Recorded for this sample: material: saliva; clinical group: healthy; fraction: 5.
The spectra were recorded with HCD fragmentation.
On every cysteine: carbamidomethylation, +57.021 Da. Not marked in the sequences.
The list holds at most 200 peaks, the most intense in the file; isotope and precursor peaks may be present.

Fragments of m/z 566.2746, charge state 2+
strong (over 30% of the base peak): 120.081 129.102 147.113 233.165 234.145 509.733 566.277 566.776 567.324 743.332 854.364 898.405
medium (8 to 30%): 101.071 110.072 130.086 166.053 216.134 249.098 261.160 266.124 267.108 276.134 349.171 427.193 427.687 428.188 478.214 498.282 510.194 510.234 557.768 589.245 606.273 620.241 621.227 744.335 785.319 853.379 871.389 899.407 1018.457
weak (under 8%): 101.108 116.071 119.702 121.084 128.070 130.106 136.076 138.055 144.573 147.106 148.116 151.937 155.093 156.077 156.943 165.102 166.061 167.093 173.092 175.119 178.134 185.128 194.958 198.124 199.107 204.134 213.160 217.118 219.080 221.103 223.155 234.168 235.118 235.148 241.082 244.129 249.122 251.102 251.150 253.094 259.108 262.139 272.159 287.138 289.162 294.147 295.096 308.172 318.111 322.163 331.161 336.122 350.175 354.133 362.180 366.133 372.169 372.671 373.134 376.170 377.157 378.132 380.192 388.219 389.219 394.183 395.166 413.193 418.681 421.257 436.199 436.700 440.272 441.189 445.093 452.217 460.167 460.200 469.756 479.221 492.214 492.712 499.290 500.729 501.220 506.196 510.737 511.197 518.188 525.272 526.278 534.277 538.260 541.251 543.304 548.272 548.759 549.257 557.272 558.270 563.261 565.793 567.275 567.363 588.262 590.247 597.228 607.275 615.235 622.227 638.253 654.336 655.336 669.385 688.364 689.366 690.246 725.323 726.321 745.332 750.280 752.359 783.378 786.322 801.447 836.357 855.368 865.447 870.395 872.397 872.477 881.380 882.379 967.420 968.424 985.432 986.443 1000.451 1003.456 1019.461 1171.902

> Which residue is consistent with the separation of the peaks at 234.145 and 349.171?
The gap amounts to 115.026; the matching residue is aspartate (D) at residue mass 115.027.

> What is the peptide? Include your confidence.
LFQHQEDSK
Est. probability: 99%
Lower-ranked matches: none

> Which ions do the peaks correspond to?
101.071 imm(Q), 101.108 imm(K), 110.072 imm(H), 120.081 imm(F), 121.084 imm(F) M+1, 129.102 y1-H2O, 130.086 y1-NH3, 130.106 y1-H2O M+1, 147.113 y1, 148.116 y1 M+1, 216.134 y2-H2O, 217.118 y2-NH3, 233.165 a2, 234.145 y2, 234.168 a2 M+1, 235.148 y2 M+1, 261.160 b2, 266.124 QH internal, 276.134 FQ internal, 331.161 y3-H2O, 349.171 y3, 350.175 y3 M+1, 372.169 y6^2, 372.671 y6^2 M+1, 373.134 QED internal, 377.157 HQE-H2O internal, 389.219 b3, 394.183 QHQ internal, 395.166 HQE internal, 413.193 FQH internal, 427.193 y7-H2O^2, 427.687 y7-NH3^2, 428.188 y7-NH3^2 M+1, 436.199 y7^2, 436.700 y7^2 M+1, 441.189 b7-NH3^2, 460.167 QEDS internal, 460.200 y4-H2O, 478.214 y4, 479.221 y4 M+1, 498.282 a4, 499.290 a4 M+1, 500.729 y8-H2O^2, 501.220 y8-NH3^2, 509.733 y8^2, 510.194 HQED internal, 510.234 y8^2 M+1, 510.737 y8^2 M+2, 511.197 HQED internal M+1, 526.278 b4, 541.251 FQHQ internal, 557.272 precursor-H2O^2, 557.768 precursor-H2O^2 M+1, 558.270 precursor-H2O^2 M+2, 566.277 precursor^2, 566.776 precursor^2 M+1, 567.275 precursor^2 M+2, 588.262 y5-H2O, 589.245 y5-NH3, 590.247 y5-NH3 M+1, 606.273 y5, 607.275 y5 M+1, 654.336 b5, 655.336 b5 M+1, 725.323 y6-H2O, 743.332 y6, 744.335 y6 M+1, 745.332 y6 M+2, 783.378 b6, 853.379 y7-H2O, 854.364 y7-NH3, 855.368 y7-NH3 M+1, 871.389 y7, 872.397 y7 M+1, 881.380 b7-NH3, 882.379 b7-NH3 M+1, 898.405 b7, 899.407 b7 M+1, 967.420 b8-H2O, 985.432 b8, 986.443 b8 M+1, 1000.451 y8-H2O, 1018.457 y8, 1019.461 y8 M+1